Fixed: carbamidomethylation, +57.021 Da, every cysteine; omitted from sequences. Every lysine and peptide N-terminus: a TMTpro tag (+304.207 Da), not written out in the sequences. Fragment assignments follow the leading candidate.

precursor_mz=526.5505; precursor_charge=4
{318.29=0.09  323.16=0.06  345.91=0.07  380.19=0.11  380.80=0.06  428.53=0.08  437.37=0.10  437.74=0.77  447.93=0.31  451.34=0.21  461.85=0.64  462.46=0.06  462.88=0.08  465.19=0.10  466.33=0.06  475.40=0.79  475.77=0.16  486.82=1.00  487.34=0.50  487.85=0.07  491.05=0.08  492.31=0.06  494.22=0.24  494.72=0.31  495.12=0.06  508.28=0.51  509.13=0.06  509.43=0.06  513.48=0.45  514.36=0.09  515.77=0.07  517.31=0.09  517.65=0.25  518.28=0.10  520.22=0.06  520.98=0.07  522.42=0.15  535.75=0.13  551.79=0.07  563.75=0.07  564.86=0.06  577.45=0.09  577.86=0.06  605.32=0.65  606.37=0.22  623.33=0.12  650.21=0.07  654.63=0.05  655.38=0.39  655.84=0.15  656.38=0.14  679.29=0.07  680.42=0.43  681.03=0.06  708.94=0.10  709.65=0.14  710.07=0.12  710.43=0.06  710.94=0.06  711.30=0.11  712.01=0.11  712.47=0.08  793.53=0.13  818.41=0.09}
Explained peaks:
451.34,y(1) +K
623.33,y(3) +GD
680.42,y(4) +G
793.53,y(5) +L
461.85,y(6)^2 +E
535.75,y(7)^2 +F
465.19,b(1) +C
655.84,b(5)^2
437.74,b(5)^3
475.40,b(6)^3 +L
513.48,b(8)^3 +GG
437.37,a(1)
522.42,precursor-H2O^4
Peptide matches:
1) CKHFELGGDK (0.99)
Mods: only the fixed ones
Calculated mass: 2102.1764 Da
Error: -1.7 ppm
Bonds covered: 8 of 9
Residues whose order the peaks leave open: K2-H3

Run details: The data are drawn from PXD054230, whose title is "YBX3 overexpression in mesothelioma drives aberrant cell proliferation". The sample derives from Homo sapiens. The sample: material: cultured cells; mixed conditions: mesothelioma patient-derived cell lines 7T, 8T, 13T and healthy primary control cells. Digestion of the proteins employed trypsin. Instrument: Orbitrap Fusion Lumos (fragmentation by CID). MS2 resolution: low (0.5 m/z tolerance).